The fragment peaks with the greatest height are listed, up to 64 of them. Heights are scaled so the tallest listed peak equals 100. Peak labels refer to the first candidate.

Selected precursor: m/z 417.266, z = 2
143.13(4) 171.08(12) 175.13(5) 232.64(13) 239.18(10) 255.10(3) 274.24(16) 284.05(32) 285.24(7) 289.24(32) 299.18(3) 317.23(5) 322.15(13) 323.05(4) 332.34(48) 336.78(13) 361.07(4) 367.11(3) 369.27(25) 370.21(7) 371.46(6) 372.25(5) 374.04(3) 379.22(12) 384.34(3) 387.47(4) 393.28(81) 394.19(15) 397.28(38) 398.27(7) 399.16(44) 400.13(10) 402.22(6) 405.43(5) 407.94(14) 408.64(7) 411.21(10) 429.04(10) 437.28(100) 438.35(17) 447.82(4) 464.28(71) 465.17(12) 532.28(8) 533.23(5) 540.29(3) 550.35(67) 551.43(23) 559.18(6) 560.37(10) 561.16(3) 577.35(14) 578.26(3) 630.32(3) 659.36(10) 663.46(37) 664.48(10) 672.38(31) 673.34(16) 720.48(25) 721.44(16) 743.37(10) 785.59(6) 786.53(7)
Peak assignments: 175.13 -> y1 +R | 274.24 -> y2 +V | 437.28 -> y3 +Y | 550.35 -> y4 +L | 663.46 -> y5 +L | 332.34 -> y5++ | 720.48 -> y6 +G | 171.08 -> b2 +LG | 397.28 -> b4 +LL | 560.37 -> b5 +Y | 659.36 -> b6 +V | 379.22 -> b4-H2O | 143.13 -> a2 | 369.27 -> a4 | 398.27 -> b4 isotope | 438.35 -> y3 isotope | 551.43 -> y4 isotope | 664.48 -> y5 isotope
Interpretation: LGLLYVR 99%
Mods: none; Calculated monoisotopic mass: 832.5171 Da; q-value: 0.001; Precursor neutral mass: 832.517 Da; Order not shown by the fragments: none

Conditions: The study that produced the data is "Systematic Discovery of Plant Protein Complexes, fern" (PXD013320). Sampled organism(s): Ceratopteris richardii. Experimental condition: run type: fraction series; material: frond extract; extract: native extract, size exclusion chromatography. Enzyme: trypsin. Acquired on Orbitrap Fusion. Fragment m/z values are accurate only to about 0.5.